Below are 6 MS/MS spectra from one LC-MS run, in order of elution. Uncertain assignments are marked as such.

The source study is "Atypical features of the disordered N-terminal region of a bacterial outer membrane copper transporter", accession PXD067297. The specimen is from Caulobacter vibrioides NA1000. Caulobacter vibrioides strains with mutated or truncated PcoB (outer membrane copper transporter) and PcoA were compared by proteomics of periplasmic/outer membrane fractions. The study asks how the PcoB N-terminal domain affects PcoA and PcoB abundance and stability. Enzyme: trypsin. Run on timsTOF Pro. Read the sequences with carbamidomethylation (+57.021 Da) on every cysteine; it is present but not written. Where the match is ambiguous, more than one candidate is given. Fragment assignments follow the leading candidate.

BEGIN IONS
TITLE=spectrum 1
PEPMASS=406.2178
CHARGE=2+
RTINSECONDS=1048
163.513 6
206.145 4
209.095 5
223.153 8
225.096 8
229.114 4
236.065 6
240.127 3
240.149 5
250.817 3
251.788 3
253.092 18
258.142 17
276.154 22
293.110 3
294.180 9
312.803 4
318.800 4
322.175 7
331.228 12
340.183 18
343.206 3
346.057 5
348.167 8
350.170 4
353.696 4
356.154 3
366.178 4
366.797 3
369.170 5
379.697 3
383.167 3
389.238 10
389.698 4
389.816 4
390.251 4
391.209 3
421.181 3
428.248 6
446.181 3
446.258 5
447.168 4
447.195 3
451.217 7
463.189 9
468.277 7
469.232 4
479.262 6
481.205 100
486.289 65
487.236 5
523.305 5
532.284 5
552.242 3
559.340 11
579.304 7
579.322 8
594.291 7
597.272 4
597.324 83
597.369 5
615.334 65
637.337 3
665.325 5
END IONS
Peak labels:
  225.096 a2
  253.092 b2
  331.228 y3
  348.167 b3-H2O
  366.178 b3
  428.248 y4-H2O
  446.258 y4
  463.189 b4-H2O
  479.262 HIDL internal
  481.205 b4
  559.340 y5
  594.291 b5
  665.325 b6
Putative IDs:
* DHIDLAK	95%

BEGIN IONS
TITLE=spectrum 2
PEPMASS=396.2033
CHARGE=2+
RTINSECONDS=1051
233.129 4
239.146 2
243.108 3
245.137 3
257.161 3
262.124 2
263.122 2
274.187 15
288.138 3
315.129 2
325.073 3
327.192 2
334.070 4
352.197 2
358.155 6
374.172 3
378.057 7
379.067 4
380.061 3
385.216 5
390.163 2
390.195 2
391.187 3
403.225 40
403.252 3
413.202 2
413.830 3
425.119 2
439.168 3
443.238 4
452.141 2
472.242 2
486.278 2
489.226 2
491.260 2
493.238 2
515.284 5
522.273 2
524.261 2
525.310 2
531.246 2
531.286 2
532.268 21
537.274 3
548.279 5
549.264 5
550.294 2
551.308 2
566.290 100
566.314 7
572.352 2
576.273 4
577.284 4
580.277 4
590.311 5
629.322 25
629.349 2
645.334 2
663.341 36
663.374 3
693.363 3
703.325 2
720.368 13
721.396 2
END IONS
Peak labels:
  257.161 y2-NH3
  274.187 y2
  385.216 y3-H2O
  390.163 PYE internal
  403.225 y3
  548.279 y4-H2O
  549.264 y4-NH3
  566.290 y4
  645.334 y5-H2O
  663.341 y5
  703.325 y6-NH3
  720.368 y6
Putative IDs:
* AGPYEVR	99%

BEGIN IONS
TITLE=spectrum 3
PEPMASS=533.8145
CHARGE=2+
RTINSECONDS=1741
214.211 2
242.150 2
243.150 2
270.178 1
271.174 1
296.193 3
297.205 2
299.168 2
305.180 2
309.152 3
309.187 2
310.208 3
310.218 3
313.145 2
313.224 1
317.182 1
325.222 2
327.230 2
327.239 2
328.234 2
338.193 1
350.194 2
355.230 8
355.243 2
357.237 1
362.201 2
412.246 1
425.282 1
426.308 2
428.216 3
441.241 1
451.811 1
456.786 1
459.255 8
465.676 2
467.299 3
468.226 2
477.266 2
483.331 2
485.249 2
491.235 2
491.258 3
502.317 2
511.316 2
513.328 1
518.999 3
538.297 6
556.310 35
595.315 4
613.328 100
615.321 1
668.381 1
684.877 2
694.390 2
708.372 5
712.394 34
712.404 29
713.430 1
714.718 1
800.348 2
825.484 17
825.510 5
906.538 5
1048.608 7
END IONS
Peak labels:
  242.150 b3
  270.178 LVG internal
  305.180 y3
  309.152 GPPG internal
  327.239 a4
  355.230 b4
  362.201 y4
  441.241 y5-H2O
  459.255 y5
  511.316 b6
  538.297 y6-H2O
  556.310 y6
  595.315 y7-H2O
  613.328 y7
  694.390 y8-H2O
  712.394 y8
  825.484 y9
Putative IDs:
* GALLVGPPGTGK	99%

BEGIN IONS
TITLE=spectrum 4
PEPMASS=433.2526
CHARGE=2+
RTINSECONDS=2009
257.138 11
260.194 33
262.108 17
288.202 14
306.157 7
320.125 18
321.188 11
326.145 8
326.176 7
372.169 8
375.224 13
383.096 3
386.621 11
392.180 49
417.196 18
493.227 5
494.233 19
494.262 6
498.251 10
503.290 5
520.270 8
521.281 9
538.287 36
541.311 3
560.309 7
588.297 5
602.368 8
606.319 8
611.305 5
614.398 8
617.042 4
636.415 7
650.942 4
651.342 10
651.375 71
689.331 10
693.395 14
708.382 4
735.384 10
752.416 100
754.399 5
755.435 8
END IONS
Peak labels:
  260.194 y2
  375.224 y3
  392.180 LYD internal
  493.227 TLYD internal
  520.270 y4-H2O
  538.287 y4
  588.297 b5-H2O
  606.319 b5
  651.375 y5
  735.384 y6-NH3
  752.416 y6
Putative IDs:
* ITLYDLK	95%

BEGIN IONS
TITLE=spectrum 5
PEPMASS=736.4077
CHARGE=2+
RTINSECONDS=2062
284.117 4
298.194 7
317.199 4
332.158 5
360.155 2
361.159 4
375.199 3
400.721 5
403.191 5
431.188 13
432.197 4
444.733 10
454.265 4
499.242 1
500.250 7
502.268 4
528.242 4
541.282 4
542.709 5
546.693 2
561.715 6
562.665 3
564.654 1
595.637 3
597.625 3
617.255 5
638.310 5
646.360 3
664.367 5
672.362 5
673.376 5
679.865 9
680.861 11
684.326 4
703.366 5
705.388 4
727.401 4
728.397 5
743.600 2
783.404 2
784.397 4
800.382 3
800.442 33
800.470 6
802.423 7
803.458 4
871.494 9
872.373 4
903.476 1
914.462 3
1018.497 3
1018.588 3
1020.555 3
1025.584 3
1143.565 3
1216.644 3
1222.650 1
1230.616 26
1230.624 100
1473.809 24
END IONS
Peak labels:
  317.199 y3
  360.155 PDF internal
  400.721 y8++
  431.188 PDFA internal
  454.265 b4
  528.242 PDFAP internal
  646.360 y6
  672.362 b6
  679.865 y13++
  727.401 p-H2O++
  783.404 y8-NH3
  800.442 y8
  871.494 y9
  1230.624 y12
Putative IDs:
* LKPDFAPGVVMAAR	99%

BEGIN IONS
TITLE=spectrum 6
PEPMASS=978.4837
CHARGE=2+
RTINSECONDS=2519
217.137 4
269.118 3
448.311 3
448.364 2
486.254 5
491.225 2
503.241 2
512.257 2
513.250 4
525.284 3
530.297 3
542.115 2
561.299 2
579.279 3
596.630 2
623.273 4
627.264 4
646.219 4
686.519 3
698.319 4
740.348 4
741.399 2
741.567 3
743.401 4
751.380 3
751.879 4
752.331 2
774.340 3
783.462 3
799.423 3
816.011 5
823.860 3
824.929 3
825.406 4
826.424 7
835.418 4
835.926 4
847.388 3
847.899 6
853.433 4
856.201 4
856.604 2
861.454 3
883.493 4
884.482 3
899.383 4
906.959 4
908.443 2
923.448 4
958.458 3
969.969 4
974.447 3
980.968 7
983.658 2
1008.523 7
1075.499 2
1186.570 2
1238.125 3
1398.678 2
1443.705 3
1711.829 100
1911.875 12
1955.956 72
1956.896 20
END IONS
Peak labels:
  217.137 a2
  513.250 b5
  561.299 y5
  825.406 y7
  847.899 y16-NH3++
  908.443 y8-CH4SO
  969.969 p-NH3++
  1186.570 y10
  1443.705 y13
  1711.829 y16
  1955.956 p
Putative IDs:
* LMPNGGSLITM(ox)TYLGSER	45%
* IMPNGGSLITM(ox)TYLGSER	45%
I/L variants: identical fragment masses.